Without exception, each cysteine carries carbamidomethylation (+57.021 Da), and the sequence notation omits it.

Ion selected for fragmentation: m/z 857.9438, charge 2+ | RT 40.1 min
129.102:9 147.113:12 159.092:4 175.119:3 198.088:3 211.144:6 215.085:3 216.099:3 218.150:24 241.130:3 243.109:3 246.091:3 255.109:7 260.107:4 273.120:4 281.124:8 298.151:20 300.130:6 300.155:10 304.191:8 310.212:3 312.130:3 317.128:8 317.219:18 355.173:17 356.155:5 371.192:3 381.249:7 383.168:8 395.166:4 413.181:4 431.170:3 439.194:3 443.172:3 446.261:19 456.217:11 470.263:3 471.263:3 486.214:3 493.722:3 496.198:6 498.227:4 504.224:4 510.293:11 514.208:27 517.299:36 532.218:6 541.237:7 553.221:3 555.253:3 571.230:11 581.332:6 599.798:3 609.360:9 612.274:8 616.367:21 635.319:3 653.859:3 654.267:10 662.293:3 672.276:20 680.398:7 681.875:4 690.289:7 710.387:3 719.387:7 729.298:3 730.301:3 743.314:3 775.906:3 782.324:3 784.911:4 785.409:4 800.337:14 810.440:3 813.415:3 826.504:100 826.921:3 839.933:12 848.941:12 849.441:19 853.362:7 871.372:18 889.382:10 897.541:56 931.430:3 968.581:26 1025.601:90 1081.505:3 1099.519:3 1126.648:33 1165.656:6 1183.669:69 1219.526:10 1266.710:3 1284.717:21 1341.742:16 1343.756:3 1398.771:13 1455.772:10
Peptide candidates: {"AGMGGGTGTGAAPIVAEVAK": 0.99}
Monoisotopic mass: 1713.8720 Da
Matched intensity: 77%
Bond coverage: 16 of 19
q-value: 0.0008
Species: Synechocystis sp.
Termini: one end was not made by the enzyme
Assignments:
- y1, 147.113
- y2, 218.150
- y3, 317.219
- y4, 446.261
- y5, 517.299
- y6, 616.367
- y8, 826.504
- y9, 897.541
- y10, 968.581
- y11, 1025.601
- y12, 1126.648
- y13, 1183.669
- y14, 1284.717
- y15, 1341.742
- y16, 1398.771
- y17, 1455.772
- b3, 260.107
- b4, 317.128
- b6, 431.170
- b7, 532.218
- b9, 690.289
- b12, 889.382
- b14, 1099.519
- y1-H2O, 129.102
- y13-H2O, 1165.656
- y14-H2O, 1266.710
- y17-H2O^2, 719.387
- y18-H2O^2, 784.911
- y18-NH3^2, 785.409
- y19-H2O^2, 813.415
- b7-H2O, 514.208
- b8-H2O, 571.230
- b9-H2O, 672.276
- b10-H2O, 729.298
- b11-H2O, 800.337
- b12-H2O, 871.372
- b14-H2O, 1081.505
- a7, 504.224
- a9, 662.293
- prec-H2O^2, 848.941
- int GGT-H2O, 198.088
- int PI, 211.144
- int GGT, 216.099
- int GMG, 246.091
- int GGGT, 273.120
- int VAE, 300.155
- int PIV, 310.212
- int AEVA, 371.192
- int APIV, 381.249
- int PIVAE, 510.293
- int PIVAEV, 609.360
- prec-H2O^2 isotope, 849.441

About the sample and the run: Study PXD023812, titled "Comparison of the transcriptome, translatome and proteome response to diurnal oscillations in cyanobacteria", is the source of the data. Origin (species): Synechocystis sp. PCC 6803 substr. GT-I. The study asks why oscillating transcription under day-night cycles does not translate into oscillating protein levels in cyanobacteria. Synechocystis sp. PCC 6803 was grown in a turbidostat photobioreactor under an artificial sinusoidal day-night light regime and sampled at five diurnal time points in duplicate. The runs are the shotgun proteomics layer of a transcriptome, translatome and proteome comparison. Recorded for this sample: strain: PCC 6803 substrain GT-I; material: cells; medium: BG-11; setting: turbidostat photobioreactor, artificial day-night light regime, 7% CO2. Protein cleavage by trypsin. The spectra come from Q Exactive HF, and fragmentation was by HCD.